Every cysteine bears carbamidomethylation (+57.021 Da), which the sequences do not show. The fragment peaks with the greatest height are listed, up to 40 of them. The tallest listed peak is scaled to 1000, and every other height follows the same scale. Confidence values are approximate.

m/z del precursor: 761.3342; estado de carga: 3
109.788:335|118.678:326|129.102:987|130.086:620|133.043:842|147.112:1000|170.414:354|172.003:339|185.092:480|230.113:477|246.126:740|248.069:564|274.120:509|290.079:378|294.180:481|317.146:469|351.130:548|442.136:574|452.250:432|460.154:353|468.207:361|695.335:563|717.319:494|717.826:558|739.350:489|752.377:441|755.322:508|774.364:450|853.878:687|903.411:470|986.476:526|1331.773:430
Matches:
1. QTSCVCLCESAYKDQASFK [0.99]
Modified residues: only the fixed ones
Elemental formula: C94H148N26O34S3
Calculated monoisotopic mass: 2280.9813 Da
Precursor error: -0.2 ppm
Intensity explained: 64%
Cleavages seen: 9 of 18
Fragment annotation:
mz,ion
129.102,y1-H2O
130.086,y1-NH3
133.043,Imm-C(cam)
147.112,y1
230.113,b2
246.126,internal CL-CO
248.069,internal SC
274.120,internal CL
290.079,internal CE
294.180,y2
317.146,b3
452.250,y4
695.335,y6
717.319,y12^2
717.826,y12^2 iso1
755.322,p-H2O^3
853.878,y14^2
903.411,y15^2

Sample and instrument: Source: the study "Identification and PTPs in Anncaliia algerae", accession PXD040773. Biological source: Anncaliia algerae. Conditions of this sample: material: purified polar tubes from germinated spores; extract: 2.5% SDS extract. Protease: trypsin. The measurements used Q Exactive HF as the mass spectrometer and HCD for fragmentation.